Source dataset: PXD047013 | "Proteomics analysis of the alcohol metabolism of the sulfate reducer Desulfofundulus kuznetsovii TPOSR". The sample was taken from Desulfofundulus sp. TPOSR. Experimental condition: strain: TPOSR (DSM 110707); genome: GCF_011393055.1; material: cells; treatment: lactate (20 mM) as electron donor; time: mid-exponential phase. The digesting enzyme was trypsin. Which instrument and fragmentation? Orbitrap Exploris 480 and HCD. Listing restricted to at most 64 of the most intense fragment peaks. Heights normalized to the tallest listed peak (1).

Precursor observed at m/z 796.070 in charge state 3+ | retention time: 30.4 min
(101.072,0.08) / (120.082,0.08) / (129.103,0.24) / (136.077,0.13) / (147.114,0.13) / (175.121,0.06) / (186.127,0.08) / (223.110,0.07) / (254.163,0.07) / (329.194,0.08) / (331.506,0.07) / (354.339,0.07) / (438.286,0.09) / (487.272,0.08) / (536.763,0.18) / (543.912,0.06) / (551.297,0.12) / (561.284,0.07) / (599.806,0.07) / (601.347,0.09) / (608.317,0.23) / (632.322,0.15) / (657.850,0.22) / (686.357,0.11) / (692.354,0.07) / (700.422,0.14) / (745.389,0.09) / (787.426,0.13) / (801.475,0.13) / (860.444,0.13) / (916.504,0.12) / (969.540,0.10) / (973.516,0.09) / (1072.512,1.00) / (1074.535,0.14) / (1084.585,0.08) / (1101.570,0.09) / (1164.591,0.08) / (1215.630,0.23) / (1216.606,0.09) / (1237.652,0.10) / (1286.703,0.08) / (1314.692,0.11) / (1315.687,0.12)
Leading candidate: RPLAYVTN(deam)GQNVPDDIAGMTPR, probability 0.98
Chemical formula: C102H164N30O34S
Bond coverage: 14 of 21
Order not fixed by the main ion series: R1-P2, L3-A4, P13-D14, D15-I16, G18-P21
Peak annotations:
y10 1072.512
b11 1215.630
b11(2+) 608.317
b12(2+) 657.850
y10(2+) 536.763
y6 632.322
b6 700.422
y8 860.444
b7 801.475
immonium Y 136.077
b10(2+) 551.297
b12 M+1 1315.687
b8 916.504
b12 1314.692
b5 601.347
b9 973.516
b4 438.286
b10 1101.570
a12 1286.703
b9(2+) 487.272
immonium Q 101.072
y5 561.284
b11-NH3(2+) 599.806
b2 254.163
y1 175.121